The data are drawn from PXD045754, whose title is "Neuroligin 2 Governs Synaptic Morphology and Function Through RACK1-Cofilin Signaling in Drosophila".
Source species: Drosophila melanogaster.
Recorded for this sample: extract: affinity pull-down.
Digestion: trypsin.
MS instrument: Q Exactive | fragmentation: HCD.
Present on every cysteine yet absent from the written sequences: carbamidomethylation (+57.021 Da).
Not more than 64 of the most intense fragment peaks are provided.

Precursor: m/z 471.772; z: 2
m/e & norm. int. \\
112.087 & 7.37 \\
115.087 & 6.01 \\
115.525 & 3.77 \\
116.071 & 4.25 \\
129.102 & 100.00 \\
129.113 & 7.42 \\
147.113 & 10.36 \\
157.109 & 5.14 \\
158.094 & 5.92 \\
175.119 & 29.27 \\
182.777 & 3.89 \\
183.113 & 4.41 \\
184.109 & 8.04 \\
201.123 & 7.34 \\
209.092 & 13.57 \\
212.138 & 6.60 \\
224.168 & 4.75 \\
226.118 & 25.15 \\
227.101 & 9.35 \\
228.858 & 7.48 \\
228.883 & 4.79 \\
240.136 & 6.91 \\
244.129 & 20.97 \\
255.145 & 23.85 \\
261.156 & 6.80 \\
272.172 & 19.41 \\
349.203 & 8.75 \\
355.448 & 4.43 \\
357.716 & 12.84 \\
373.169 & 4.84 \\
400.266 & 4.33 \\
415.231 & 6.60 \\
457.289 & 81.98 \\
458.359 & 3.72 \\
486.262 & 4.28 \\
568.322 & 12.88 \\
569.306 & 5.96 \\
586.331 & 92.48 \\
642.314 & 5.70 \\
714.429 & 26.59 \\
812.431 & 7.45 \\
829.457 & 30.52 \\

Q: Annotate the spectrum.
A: imm(R-NH3) 112.087 | imm(R) 129.113 | y1-H2O 157.109 | y1-NH3 158.094 | y1 175.119 | a2 201.123 | internal-DK 244.129 | y2-NH3 255.145 | y2 272.172 | y6-NH3^2+ 349.203 | y6^2+ 357.716 | y3 400.266 | y7^2+ 415.231 | y4 457.289 | b4 486.262 | y5-H2O 568.322 | y5-NH3 569.306 | y5 586.331 | y6 714.429 | y7-NH3 812.431 | y7 829.457

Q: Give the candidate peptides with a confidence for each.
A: IDKEGKPR
Probability: 99%
Lower-ranked matches: -

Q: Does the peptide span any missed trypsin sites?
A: 1 missed: after K3.

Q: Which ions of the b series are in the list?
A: b4.

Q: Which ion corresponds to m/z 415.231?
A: The peak at m/z 415.231 comes from y7^2+, that is, the last 7 residues (DKEGKPR), charge 2+.